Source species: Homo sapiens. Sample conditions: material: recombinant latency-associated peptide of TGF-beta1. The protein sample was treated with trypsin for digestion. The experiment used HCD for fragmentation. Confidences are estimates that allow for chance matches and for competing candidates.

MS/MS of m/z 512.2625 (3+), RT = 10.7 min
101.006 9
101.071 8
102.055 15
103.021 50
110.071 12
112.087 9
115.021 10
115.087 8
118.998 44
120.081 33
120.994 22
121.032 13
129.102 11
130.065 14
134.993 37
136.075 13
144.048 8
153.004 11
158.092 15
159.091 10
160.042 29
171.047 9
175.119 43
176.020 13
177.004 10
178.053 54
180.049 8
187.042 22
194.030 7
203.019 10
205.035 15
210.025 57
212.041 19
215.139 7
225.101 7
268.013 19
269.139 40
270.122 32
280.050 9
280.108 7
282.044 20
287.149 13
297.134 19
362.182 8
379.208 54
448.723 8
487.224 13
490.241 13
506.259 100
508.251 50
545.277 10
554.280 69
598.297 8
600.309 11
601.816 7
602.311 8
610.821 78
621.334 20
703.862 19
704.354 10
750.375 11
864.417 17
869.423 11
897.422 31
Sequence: QWLSRGGEIEGFR, probability 0.99
Modifications: none | Elemental formula: C68H103N21O20 | Calculated monoisotopic mass: 1533.7688 Da | Error: -2.1 ppm | Share of listed intensity explained: 49% | Bonds covered: 9 of 12 | Protein's organism: Homo sapiens | Residues the ladder does not order: S4-R5, G11-F12
Interpreted peaks: 506.259 [precursor-H2O+++] | 610.821 [y11++] | 554.280 [y10++] | 379.208 [y3] | 508.251 [y4] | 175.119 [y1] | 120.081 [imm(F)] | 897.422 [b8-NH3] | 621.334 [y5] | 297.134 [b2-H2O] | 703.862 [y12++] | 864.417 [y8] | 102.055 [imm(E)] | 158.092 [y1-NH3] | 287.149 [a2] | 490.241 [y4-H2O] | 750.375 [y6] | 545.277 [y10-H2O++] | 159.091 [imm(W)] | 112.087 [imm(R-NH3)] | 448.723 [b8-H2O++] | 602.311 [y11-NH3++] | 101.071 [a1] | 598.297 [b11-H2O++] | 362.182 [y3-NH3] | 601.816 [y11-H2O++]